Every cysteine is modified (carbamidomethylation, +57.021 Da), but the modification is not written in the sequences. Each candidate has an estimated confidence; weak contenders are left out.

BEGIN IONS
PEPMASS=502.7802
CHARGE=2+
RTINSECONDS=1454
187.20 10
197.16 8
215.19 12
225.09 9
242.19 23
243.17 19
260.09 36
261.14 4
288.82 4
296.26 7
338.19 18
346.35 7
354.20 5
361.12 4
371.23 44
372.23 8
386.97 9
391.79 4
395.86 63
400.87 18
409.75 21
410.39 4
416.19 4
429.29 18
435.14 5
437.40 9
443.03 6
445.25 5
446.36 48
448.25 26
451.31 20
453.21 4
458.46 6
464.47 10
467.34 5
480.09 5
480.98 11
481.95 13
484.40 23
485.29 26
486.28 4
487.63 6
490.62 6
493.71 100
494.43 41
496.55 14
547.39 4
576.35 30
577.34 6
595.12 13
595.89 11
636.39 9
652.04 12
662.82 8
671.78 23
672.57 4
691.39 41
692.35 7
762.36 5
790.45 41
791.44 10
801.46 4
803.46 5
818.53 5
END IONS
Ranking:
#1 LTVDKSRW - 99%
Chemical formula: C45H73N13O13
Theoretical neutral mass: 1003.5451 Da
Mass error: +0.8 ppm
Share of listed intensity explained: 47%
Bond coverage: 7 of 7
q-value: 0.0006
Precursor neutral mass: 1003.546 Da
Peak labels: {"361.12": "y2 +RW", "448.25": "y3 +S", "576.35": "y4 +K", "288.82": "y4²⁺", "691.39": "y5 +D", "346.35": "y5²⁺", "790.45": "y6 +V", "395.86": "y6²⁺", "446.36": "y7²⁺ +T", "215.19": "b2 +LT", "429.29": "b4 +VD", "400.87": "b7²⁺ +KSR", "197.16": "b2-H2O", "296.26": "b3-H2O", "187.20": "a2", "493.71": "prec-H2O²⁺", "577.34": "y4 13C", "692.35": "y5 13C", "791.44": "y6 13C"}

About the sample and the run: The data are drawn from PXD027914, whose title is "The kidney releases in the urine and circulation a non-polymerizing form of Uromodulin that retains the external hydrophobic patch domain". Species sampled: Homo sapiens. Conditions of this sample: method: Orbitrap Fusion Lumos, chymotrypsin digest, CID. Digestion protease: chymotrypsin. Peptide fragmentation: CID. Fragment tolerance: 0.5 m/z.